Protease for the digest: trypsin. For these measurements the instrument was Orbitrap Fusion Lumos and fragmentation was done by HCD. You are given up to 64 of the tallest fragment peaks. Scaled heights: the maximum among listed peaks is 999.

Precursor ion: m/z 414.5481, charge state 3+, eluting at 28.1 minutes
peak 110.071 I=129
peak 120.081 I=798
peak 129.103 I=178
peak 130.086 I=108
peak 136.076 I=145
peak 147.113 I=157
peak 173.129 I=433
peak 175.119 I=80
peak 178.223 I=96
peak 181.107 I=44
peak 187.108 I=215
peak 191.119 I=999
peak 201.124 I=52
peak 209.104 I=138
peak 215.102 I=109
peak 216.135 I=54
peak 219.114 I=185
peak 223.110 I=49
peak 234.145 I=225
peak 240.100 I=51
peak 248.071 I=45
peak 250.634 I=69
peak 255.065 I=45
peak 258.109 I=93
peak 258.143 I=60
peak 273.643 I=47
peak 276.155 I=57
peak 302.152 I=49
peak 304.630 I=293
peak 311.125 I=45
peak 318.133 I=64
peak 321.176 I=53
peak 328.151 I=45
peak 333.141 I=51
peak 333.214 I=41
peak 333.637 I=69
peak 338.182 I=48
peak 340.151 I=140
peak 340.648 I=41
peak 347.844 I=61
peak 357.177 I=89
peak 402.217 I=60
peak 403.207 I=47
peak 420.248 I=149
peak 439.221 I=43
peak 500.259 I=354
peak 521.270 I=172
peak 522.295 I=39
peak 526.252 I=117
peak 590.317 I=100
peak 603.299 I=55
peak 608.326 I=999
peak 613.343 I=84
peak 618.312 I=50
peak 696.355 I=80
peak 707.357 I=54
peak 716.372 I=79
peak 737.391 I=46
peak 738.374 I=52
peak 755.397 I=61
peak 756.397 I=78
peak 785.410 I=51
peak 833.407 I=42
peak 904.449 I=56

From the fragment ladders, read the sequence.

Precursor m/z 414.5481, charge 3+, neutral mass 1240.622 Da.

y ions in order from the C-terminus, measured from water plus a proton (19.018):
y1 147.113: +128.095 = K
y2 276.155: +129.042 = E
y3 439.221: +163.066 = Y
y4 526.252: +87.031 = S
y6 696.355: +170.103 = possibly A + V, or G + L/I
y7 833.407: +137.052 = H
y8 904.449: +71.042 = A
Step from the final y ion to the whole peptide (MH+): 337.18 = residues not identified by this step

Reading the b ions from the N-terminus, with a proton (1.007) as the start:
b2 201.124: +200.117 = possibly L/I + S, or T + V
b3 338.182: +137.058 = H
b? 603.299: +265.117 = possibly H + Q
b? 716.372: +113.073 = L/I

The complement of y 696.355 lies 57.02 from b 603.299: G

From these steps alone: [200.117]HAHGLSYEK. L is written for L/I.

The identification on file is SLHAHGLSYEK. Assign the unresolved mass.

200.117: SL, 200.116 by calculation
The peptide's calculated mass is 1240.620 Da.

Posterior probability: 0.99
Fragment assignments: a2+ = 173.129; y1-H2O+ = 129.103; y1+ = 147.113; imm Y = 136.076; imm H = 110.071; y4+ = 526.252; y1-NH3+ = 130.086; y6+ = 696.355; b7+ = 716.372; y9+++ = 347.844; y2-H2O+ = 258.143; b8++ = 402.217; y2+ = 276.155; y8+ = 904.449; b6+ = 603.299; b2+ = 201.124; b8-H2O+ = 785.410; b6++ = 302.152; b3+ = 338.182; b5++ = 273.643; y3+ = 439.221; y7+ = 833.407